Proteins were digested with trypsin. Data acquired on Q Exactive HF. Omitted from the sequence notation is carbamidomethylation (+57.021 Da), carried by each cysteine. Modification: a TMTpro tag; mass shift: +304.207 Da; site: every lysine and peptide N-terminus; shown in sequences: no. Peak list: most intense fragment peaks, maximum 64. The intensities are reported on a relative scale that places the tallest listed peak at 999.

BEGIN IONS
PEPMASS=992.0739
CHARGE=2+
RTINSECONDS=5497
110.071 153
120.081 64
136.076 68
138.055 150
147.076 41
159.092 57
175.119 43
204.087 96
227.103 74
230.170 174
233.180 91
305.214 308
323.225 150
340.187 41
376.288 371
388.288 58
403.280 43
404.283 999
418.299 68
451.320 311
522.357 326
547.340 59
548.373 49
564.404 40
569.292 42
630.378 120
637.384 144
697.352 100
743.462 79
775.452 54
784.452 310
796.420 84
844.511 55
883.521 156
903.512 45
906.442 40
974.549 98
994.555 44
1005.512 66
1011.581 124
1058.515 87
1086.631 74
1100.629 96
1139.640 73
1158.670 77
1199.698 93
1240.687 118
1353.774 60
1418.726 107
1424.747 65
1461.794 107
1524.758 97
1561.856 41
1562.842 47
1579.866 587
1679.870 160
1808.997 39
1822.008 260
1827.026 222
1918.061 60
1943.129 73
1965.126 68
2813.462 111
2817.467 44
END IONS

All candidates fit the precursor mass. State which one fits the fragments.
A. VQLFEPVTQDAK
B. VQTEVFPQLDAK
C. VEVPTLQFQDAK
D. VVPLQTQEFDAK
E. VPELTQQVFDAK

Pick E, VPELTQQVFDAK. How many b and y ions does each candidate match? 6 for A, 6 for B, 6 for C, 8 for D and 17 for E.

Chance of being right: 0.99
Assignments: 451.320 is y1+ | 522.357 is y2+ | 637.384 is y3+ | 784.452 is y4+ | 883.521 is y5+ | 1011.581 is y6+ | 1139.640 is y7+ | 1240.687 is y8+ | 1353.774 is y9+ | 1579.866 is y11+ | 404.283 is b1+ | 630.378 is b3+ | 743.462 is b4+ | 844.511 is b5+ | 1100.629 is b7+ | 1199.698 is b8+ | 1461.794 is b10+ | 994.555 is y6-NH3+ | 1561.856 is y11-H2O+ | 1562.842 is y11-NH3+ | 376.288 is a1+ | 227.103 is int(PE) | 340.187 is int(PEL) | 569.292 is int(PELTQ) | 697.352 is int(PELTQQ) | 120.081 is imm(F) | 305.214 is intact tag